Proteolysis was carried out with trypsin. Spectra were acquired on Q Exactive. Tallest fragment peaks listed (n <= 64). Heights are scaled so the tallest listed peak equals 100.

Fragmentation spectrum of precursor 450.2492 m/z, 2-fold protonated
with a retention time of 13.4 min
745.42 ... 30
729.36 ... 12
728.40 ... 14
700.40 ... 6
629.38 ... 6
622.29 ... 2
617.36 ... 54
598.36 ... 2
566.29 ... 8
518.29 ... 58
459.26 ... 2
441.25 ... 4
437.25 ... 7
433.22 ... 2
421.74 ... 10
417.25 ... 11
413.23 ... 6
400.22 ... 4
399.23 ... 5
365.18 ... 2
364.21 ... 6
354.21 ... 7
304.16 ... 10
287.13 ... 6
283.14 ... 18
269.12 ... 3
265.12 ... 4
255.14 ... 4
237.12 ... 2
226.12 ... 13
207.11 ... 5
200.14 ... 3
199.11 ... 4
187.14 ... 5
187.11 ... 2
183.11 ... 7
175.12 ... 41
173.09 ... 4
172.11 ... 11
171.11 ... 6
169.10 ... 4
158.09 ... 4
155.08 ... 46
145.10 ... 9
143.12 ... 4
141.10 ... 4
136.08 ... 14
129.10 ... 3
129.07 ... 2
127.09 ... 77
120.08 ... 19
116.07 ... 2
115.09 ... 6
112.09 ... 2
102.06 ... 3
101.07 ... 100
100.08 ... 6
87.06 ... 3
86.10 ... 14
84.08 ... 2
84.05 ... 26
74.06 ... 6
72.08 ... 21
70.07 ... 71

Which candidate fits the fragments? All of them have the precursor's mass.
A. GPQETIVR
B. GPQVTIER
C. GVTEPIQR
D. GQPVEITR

Chosen: B (GPQVTIER).

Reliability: very high
Identified fragments: 70.07 immonium P; 72.08 immonium V; 74.06 immonium T; 84.05 immonium E-H2O; 86.10 immonium L/I; 101.07 immonium Q; 102.06 immonium E; 112.09 immonium R-NH3; 127.09 a(2); 155.08 b(2); 158.09 y(1)-NH3; 175.12 y(1); 226.12 internal PQ; 255.14 a(3); 283.14 b(3); 287.13 y(2)-NH3; 304.16 y(2); 364.21 y(6)-H2O++; 365.18 b(4)-NH3; 399.23 y(3)-H2O; 400.22 y(3)-NH3; 413.23 y(7)-NH3++; 417.25 y(3); 421.74 y(7)++; 441.25 precursor-H2O++; 518.29 y(4); 617.36 y(5); 728.40 y(6)-NH3; 745.42 y(6)